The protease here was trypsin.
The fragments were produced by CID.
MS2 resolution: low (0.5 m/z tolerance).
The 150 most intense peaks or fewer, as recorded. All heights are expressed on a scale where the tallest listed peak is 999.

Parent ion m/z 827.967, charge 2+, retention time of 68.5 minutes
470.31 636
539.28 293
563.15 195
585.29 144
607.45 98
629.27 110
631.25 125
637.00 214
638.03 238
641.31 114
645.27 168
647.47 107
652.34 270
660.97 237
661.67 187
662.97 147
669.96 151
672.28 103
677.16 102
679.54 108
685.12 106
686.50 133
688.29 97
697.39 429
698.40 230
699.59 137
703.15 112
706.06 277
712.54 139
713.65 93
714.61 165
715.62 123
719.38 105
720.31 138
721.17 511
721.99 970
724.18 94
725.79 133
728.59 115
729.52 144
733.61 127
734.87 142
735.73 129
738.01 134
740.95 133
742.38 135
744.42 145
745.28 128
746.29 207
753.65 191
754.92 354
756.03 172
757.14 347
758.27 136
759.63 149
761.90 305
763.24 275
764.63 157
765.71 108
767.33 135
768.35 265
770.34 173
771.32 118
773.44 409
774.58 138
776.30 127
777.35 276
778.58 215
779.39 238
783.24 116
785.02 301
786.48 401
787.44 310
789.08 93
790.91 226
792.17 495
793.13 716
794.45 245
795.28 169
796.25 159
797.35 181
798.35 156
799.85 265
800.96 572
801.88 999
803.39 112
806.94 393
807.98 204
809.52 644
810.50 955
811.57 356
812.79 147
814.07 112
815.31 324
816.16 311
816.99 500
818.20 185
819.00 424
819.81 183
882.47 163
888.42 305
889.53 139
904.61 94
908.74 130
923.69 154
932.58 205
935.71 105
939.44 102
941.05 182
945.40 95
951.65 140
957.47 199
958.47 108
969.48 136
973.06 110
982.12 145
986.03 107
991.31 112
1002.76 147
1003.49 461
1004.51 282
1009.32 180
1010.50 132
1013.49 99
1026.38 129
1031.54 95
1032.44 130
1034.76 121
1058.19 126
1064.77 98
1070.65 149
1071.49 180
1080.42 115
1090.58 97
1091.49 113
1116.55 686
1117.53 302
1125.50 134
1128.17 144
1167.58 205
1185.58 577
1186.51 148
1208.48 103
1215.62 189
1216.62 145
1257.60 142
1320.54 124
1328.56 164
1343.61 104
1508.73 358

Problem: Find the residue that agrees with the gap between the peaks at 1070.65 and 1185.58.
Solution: Spacing 114.93 -> aspartate (D), residue mass 115.03.

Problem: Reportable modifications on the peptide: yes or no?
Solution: Nope.

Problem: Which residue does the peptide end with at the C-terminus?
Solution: Lysine [K].

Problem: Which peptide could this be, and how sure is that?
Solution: LVVQVLDDSTDPLIK (99%)

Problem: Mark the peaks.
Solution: y4 = 470.31, b5 = 539.28, y5 = 585.29, b6 = 652.34, y13 2+ = 721.99, y7 = 773.44, y7 iso1 = 774.58, parent-H2O 2+ = 819.00, b8 = 882.47, y8 = 888.42, y8 iso1 = 889.53, b9 = 969.48, y9 = 1003.49, y9 iso1 = 1004.51, b10 = 1070.65, y10 = 1116.55, y10 iso1 = 1117.53, b11-H2O = 1167.58, b11 = 1185.58, b11 iso1 = 1186.51, y11 = 1215.62, y11 iso1 = 1216.62, y12 = 1343.61, b14 = 1508.73

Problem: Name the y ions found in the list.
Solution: y4, y5, y7, y8, y9, y10, y11, y12 and y13.

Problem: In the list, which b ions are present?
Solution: b5, b6, b8, b9, b10, b11 and b14.